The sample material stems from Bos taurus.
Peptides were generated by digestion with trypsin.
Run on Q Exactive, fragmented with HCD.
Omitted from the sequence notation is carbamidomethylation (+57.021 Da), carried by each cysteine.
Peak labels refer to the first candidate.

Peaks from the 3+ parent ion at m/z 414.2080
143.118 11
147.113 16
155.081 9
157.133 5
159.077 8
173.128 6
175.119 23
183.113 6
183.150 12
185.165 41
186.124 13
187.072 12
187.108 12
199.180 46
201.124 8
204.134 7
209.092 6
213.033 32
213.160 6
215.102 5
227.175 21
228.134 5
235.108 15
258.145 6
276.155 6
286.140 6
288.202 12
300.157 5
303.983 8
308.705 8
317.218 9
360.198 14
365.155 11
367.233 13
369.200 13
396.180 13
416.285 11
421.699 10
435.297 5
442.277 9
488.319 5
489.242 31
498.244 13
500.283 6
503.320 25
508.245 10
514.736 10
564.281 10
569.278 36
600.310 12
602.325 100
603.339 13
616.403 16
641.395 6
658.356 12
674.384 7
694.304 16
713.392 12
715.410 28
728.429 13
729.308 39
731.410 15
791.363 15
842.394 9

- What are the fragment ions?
  185.165 [a2], 729.308 [y6], 569.278 [y5], 175.119 [y1], 498.244 [y4], 369.200 [y3], 365.155 [y6^2], 421.699 [y7^2], 514.736 [y9^2], 842.394 [y7], 213.160 [b2], 286.140 [internal VDA], 300.157 [internal DAL]

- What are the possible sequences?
  LVDALCAEGHR
Conf.: confident

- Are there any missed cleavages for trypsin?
  Missed sites: 0.

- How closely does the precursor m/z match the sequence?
  The calculated m/z comes out at 414.2083, for an error of -0.7 ppm.

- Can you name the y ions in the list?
  y1, y3, y4, y5, y6, y7 and y9.

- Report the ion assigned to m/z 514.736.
  Peak m/z 514.736 -> y9^2: the last 9 residues (DALCAEGHR), charge 2+.